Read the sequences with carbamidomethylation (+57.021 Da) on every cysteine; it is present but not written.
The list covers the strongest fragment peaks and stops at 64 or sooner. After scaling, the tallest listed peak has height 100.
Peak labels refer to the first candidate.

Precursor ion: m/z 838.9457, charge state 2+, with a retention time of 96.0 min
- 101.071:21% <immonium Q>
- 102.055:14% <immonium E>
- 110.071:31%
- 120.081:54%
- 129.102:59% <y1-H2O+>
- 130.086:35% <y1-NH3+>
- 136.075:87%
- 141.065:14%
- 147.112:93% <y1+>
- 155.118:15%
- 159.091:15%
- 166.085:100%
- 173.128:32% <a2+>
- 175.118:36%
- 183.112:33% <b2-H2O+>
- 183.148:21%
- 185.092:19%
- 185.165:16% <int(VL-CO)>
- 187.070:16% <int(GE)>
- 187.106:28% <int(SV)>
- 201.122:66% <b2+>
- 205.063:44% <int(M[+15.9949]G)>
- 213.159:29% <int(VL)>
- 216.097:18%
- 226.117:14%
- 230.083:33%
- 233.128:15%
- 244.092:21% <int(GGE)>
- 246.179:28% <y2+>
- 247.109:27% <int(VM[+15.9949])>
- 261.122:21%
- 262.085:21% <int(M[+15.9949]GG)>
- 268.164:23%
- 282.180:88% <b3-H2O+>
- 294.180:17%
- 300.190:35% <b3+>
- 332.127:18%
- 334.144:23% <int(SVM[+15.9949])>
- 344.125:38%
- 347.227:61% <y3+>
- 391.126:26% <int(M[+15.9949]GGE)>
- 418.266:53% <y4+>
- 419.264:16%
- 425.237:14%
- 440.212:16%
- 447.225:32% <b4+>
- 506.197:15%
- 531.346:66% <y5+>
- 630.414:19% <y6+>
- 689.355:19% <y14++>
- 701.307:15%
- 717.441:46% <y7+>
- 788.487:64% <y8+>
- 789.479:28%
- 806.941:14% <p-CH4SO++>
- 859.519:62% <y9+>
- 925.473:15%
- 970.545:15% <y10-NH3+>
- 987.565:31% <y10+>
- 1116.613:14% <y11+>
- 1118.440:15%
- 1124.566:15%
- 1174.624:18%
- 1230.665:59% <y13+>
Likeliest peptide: ISVM[+15.9949]GGEQAASVLATVK
Certainty: almost certain, 99%
Not ruled out: none
Mods: oxidation on M4; Formula: C71H125N19O25S; Error: -2.8 ppm; Residues whose order the peaks leave open: I1-S2

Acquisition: Digestion of the proteins employed trypsin. Precursors were fragmented using HCD; instrument: Q Exactive.